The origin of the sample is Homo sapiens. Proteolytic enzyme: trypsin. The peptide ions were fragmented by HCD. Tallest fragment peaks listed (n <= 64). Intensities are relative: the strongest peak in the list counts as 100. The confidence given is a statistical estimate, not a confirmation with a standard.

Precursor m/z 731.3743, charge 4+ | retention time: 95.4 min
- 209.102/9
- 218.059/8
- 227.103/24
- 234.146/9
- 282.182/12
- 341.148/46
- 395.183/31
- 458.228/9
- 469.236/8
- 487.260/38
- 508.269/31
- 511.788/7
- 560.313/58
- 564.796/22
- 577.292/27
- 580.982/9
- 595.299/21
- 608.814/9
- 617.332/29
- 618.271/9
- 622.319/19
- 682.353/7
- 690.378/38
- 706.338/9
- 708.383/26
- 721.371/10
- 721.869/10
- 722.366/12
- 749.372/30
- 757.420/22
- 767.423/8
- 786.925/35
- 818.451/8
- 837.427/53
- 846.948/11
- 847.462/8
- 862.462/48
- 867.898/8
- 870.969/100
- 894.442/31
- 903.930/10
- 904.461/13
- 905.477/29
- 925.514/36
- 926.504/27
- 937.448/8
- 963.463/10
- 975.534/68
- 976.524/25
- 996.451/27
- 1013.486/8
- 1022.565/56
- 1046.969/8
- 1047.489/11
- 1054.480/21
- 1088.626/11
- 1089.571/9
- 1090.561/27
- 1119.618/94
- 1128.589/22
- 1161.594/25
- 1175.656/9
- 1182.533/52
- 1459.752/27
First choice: AHWLSIEGC(cam)QPAIPENPPPAPKEQQK, 99%
Mass error: +6.4 ppm
Explained intensity: 68%
Bond coverage: 16 of 25
Species: Homo sapiens
Stretches of unproven order: A1-H2, P11-A12, P14-E15, P19-A20, P21-K26
Fragment ions:
b2 209.102
int GC(cam) 218.059
int PE 227.103
int PAI 282.182
int PEN 341.148
b3 395.183
y13^3 487.260
b4 508.269
y9^2 511.788
y10^2 560.313
b5-18 577.292
y16^3 580.982
b5 595.299
y11-17^2 608.814
y11^2 617.332
int PAIPEN 622.319
b6-18 690.378
b6 708.383
y13-18^2 721.371
y13-17^2 721.869
y13-17^2 13C 722.366
y6 757.420
y14^2 786.925
b7 837.427
y16-17^2 862.462
y16^2 870.969
b8 894.442
y8 925.514
y9 1022.565
b9 1054.480
y10 1119.618
b10 1182.533
y13 1459.752